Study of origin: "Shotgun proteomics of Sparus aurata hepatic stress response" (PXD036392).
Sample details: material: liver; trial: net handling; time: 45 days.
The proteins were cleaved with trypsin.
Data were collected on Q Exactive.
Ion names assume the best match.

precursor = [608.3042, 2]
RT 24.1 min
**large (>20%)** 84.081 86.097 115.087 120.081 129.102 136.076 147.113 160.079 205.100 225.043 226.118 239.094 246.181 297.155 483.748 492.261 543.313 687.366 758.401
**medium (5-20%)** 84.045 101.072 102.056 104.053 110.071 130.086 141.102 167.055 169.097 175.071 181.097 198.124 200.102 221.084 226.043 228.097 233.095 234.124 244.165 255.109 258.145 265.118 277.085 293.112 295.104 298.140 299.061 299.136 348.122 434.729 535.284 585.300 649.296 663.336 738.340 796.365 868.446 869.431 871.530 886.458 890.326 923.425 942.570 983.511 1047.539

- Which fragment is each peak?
  147.113 (y1 +K), 246.181 (y2 +V), 543.313 (y5 +PAE), 687.366 (y7 +GS), 758.401 (y8 +A), 886.458 (y9 +Q), 983.511 (y10 +P), 492.261 (y10(2+)), 233.095 (b2 +MT), 129.102 (y1-H2O), 130.086 (y1-NH3), 868.446 (y9-H2O), 869.431 (y9-NH3), 434.729 (y9-H2O(2+)), 483.748 (y10-NH3(2+)), 205.100 (a2), 297.155 (internal-PQA), 298.140 (internal-PAE), 84.045 (imm(E-H2O)), 84.081 (imm(K-NH3)), 101.072 (imm(Q)), 102.056 (imm(E)), 104.053 (imm(M))

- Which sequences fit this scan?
  * MTPQAGSPAEVK (99%)

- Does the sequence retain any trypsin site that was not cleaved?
  No missed sites.